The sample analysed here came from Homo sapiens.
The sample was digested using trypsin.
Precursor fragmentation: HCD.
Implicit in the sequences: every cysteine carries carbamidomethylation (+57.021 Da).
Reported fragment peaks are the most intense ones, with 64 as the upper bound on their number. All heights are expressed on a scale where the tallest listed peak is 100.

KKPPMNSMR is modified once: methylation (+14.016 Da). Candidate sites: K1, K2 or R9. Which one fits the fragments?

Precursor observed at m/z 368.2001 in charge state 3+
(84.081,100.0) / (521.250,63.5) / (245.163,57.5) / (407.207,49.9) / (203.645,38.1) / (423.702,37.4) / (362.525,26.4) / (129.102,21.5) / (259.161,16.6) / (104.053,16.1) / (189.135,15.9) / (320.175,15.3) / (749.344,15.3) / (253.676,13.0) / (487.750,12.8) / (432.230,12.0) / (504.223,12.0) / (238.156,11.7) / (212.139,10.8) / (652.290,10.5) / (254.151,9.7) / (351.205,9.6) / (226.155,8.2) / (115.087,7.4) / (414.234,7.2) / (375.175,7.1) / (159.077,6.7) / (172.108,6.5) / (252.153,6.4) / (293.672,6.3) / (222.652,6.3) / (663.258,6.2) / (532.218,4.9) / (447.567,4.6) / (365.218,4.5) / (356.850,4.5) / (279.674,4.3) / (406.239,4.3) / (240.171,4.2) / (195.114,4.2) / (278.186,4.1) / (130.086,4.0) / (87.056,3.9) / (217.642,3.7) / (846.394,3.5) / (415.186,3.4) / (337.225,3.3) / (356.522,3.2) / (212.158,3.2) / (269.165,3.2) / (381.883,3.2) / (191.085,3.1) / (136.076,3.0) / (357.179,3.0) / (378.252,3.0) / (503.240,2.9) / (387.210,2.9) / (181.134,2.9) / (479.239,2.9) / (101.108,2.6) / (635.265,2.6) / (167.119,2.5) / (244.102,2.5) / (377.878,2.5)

Supporting ion data: y3 at 407.207, y7 2+ at 423.702 and y4 at 521.250. Fit: R9, not K2. Looking at y3 at 407.207, y7 2+ at 423.702 and y4 at 521.250, the match is with R9, not with K1. Modification site R9, peptide KKPPMNSMR(me).

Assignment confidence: near certain
Assignments: 189.14 [y1], 320.18 [y2], 407.21 [y3], 521.25 [y4], 652.29 [y5], 749.34 [y6], 375.18 [y6 2+], 846.39 [y7], 423.70 [y7 2+], 487.75 [y8 2+], 129.10 [b2 2+], 226.16 [b4 2+], 172.11 [y1-NH3], 503.24 [y4-H2O], 504.22 [y4-NH3], 635.27 [y5-NH3], 415.19 [y7-NH3 2+], 479.24 [y8-NH3 2+], 240.17 [b2-NH3], 337.23 [b3-NH3], 217.64 [b4-NH3 2+], 101.11 [a1], 362.53 [parent-NH3 3+], 167.12 [internal PP-CO], 195.11 [internal PP], 84.08 [imm. K-NH3], 87.06 [imm. N], 104.05 [imm. M]